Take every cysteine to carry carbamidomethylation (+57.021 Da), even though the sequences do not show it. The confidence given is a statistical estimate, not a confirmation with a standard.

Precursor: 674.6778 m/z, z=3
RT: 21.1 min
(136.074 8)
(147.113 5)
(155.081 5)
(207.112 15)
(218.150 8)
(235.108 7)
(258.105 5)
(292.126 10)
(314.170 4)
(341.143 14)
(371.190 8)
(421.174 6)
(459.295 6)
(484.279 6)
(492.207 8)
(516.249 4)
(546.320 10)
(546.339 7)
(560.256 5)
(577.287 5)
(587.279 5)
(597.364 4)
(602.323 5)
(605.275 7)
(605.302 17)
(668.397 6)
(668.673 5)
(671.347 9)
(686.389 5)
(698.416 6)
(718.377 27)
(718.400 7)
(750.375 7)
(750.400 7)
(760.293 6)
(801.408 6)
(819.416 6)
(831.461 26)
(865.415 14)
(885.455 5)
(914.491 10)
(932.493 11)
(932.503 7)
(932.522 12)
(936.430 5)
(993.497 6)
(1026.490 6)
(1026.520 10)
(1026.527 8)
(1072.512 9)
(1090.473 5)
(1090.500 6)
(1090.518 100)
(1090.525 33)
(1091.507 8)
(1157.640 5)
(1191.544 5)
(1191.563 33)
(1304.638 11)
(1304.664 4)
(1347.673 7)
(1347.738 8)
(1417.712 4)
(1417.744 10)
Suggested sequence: AYGAELILTPGADGM[+15.9949]SGAIAK (very strong, 99%)
Formula: C88H144N22O30S; Calculated mass: 2021.0139 Da; Mass error: -1.2 ppm; Intensity explained: 68%; Observed mass: 2021.012 Da; Residues whose order the peaks leave open: A1-Y2, A4-E5, G14-M15, G17-I19
Assignments: 1090.518 is y12, 1191.563 is y13, 718.377 is b7, 831.461 is b8, 605.302 is b6, 207.112 is a2, 865.415 is y9, 341.143 is int. PGAD, 914.491 is b9-18, 1026.520 is y12-64, 292.126 is b3, 546.320 is y6, 1417.744 is y15, 1072.512 is y12-18, 1091.507 is y12 M+1, 136.074 is imm Y, 492.207 is b5, 218.150 is y2, 371.190 is int. GAEL, 750.375 is y8, 932.503 is b9, 235.108 is b2, 801.408 is y9-64, 421.174 is int. YGAE, 993.497 is y11, 459.295 is y5, 936.430 is y10, 885.455 is y19-18^2+, 668.673 is parent-18^3+, 147.113 is y1, 258.105 is int. GAE, 155.081 is int. PG, 587.279 is b6-18, 686.389 is y8-64, 1157.640 is b12, 1304.664 is y14, 314.170 is int. AEL

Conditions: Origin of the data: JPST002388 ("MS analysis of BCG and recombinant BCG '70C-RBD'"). Sample conditions: organism: Mycobacterium bovis BCG; medium: Sauton medium; extract: SDS-PAGE gel band, in-gel trypsin digest. Digestion protease: trypsin. Spectra were acquired on TripleTOF 5600.